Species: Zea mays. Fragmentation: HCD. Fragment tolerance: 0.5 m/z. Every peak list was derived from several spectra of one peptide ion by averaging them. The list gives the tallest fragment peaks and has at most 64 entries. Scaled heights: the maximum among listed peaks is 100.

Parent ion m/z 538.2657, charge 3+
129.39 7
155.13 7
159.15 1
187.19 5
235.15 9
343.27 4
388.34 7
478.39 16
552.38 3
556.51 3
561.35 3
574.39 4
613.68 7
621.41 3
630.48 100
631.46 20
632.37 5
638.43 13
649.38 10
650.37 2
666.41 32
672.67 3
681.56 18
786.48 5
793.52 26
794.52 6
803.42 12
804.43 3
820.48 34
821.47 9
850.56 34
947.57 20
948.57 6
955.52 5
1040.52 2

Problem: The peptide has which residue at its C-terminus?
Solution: R, that is, arginine.

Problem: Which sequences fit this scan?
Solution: NHREEPGYGADVLR (prob. 99%)

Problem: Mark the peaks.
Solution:
b2-NH3	235.15
y7-H2O^2+	388.34
y6	630.48
y6 iso1	631.46
a5	638.43
b5-NH3	649.38
b5-NH3 iso1	650.37
b5	666.41
y12-H2O^2+	672.67
y12^2+	681.56
y7	793.52
y7 iso1	794.52
b7-NH3	803.42
b7-NH3 iso1	804.43
b7	820.48
b7 iso1	821.47
y8	850.56
y9	947.57
y9 iso1	948.57
b9	1040.52

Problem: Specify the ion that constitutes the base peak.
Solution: Identity of m/z 630.48: y6 - the last 6 residues (GADVLR), charge 1+.

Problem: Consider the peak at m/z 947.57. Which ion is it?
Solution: m/z: 947.57 | Ion: y9 | Description: the last 9 residues (PGYGADVLR), charge 1+

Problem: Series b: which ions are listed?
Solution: b5, b7 and b9.

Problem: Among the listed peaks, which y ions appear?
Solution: y6, y7, y8, y9 and y12.